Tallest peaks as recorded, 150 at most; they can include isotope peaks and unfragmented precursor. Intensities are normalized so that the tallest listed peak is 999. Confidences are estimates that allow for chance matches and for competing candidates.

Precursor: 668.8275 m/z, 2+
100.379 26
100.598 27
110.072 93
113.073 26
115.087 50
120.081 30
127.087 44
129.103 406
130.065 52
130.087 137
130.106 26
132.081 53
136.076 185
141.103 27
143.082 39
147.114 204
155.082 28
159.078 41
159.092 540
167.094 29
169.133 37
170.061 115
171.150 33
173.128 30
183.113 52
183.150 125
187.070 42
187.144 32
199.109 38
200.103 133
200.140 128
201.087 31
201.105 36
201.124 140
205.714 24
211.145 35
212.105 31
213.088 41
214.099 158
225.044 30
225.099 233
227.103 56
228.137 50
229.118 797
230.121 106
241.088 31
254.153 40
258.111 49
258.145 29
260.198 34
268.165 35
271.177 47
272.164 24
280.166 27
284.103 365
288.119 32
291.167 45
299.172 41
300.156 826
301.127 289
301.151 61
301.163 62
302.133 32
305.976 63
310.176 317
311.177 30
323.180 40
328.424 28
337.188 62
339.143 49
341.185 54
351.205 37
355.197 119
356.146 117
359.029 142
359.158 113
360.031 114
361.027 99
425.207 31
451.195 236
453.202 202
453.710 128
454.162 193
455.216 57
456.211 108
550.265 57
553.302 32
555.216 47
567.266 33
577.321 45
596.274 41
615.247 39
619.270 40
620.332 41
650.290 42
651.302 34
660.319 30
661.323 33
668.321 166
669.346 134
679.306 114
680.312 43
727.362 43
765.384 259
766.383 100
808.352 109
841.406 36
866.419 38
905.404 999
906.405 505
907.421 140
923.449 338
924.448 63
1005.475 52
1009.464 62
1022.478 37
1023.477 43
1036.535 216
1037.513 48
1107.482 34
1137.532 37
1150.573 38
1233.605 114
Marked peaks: {"147.114": "y1", "310.176": "y2", "425.207": "y3", "553.302": "y4", "765.384": "y6", "866.419": "y7", "923.449": "y8", "1036.535": "y9", "1150.573": "y10", "301.127": "b2", "129.103": "y1-H2O", "130.087": "y1-NH3", "651.302": "y5-NH3", "453.710": "y8-NH3++", "284.103": "b2-NH3", "1009.464": "b9-H2O", "660.319": "precursor-NH3++", "254.153": "internal LGT-H2O", "272.164": "internal LGT", "341.185": "internal PDK", "359.158": "internal DKD", "456.211": "internal PDKD", "619.270": "internal PDKDY", "136.076": "imm. Y", "159.092": "imm. W", "130.106": "y1-H2O isotope", "302.133": "b2 isotope", "311.177": "y2 isotope", "766.383": "y6 isotope", "924.448": "y8 isotope"}
Assignment: WNLGTPDKDYK (confident, 99%)
PTMs: none | Theoretical neutral mass: 1335.6459 Da | Backbone bonds with an ion: 9 of 10 | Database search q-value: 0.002 | Source protein: Nitroreductase-family protein (CD630_11250, Q18AY4) | Protein positions: 266-276 | Stretches of unproven order: P6-D7

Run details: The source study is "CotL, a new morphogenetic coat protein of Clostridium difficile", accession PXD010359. This sample is of Clostridioides difficile 630 origin. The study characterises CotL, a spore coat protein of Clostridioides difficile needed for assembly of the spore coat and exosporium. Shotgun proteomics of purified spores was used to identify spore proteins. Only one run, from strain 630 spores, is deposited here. Sample details: strain: 630; material: spores; extract: total spore proteins, urea 8 M. The protein sample was treated with trypsin for digestion. How were the spectra acquired? On Q Exactive HF, using HCD.